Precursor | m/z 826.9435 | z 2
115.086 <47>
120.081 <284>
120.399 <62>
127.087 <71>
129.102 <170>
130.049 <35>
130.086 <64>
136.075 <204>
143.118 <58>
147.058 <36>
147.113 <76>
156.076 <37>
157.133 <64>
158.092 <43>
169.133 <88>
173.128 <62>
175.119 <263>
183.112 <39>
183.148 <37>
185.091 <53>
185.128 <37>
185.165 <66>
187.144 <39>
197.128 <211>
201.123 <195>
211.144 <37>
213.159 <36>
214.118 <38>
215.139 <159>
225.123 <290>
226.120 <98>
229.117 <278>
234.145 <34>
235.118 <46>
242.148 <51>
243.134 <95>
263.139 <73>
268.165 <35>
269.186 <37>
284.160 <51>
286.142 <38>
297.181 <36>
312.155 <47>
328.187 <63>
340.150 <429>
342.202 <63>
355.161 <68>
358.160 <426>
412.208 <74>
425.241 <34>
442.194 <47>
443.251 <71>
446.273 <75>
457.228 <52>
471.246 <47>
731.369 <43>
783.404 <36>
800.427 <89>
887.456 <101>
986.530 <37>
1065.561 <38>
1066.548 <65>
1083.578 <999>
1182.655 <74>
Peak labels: 175.12 (y1 +R), 446.27 (y4 +SLA), 800.43 (y7 +PQE), 887.46 (y8 +S), 986.53 (y9 +V), 1083.58 (y10 +P), 1182.66 (y11 +V), 243.13 (b2 +EL), 358.16 (b3 +D), 471.25 (b4 +L), 158.09 (y1-NH3), 783.40 (y7-NH3), 1065.56 (y10-H2O), 1066.55 (y10-NH3), 225.12 (b2-H2O), 340.15 (b3-H2O), 215.14 (a2), 443.25 (a4), 157.13 (internal-LA-CO), 169.13 (internal-VP-CO), 173.13 (internal-SL-CO), 183.11 (internal-SL-H2O), 185.09 (internal-SP), 185.13 (internal-LA), 185.17 (internal-LV-CO), 197.13 (internal-VP), 201.12 (internal-SL), 213.16 (internal-LV), 226.12 (internal-PQ), 229.12 (internal-LD), 284.16 (internal-PVS), 328.19 (internal-DLV), 342.20 (internal-LDL), 355.16 (internal-PQE), 425.24 (internal-DLVP), 442.19 (internal-SPQE)
First choice: ELDLVPVSPQESLAR - 99%
Modifications: none | Calculated mass: 1651.8781 Da | Bonds covered: 9 of 14

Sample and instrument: The protein sample was treated with trypsin for digestion. The data were collected using HCD fragmentation.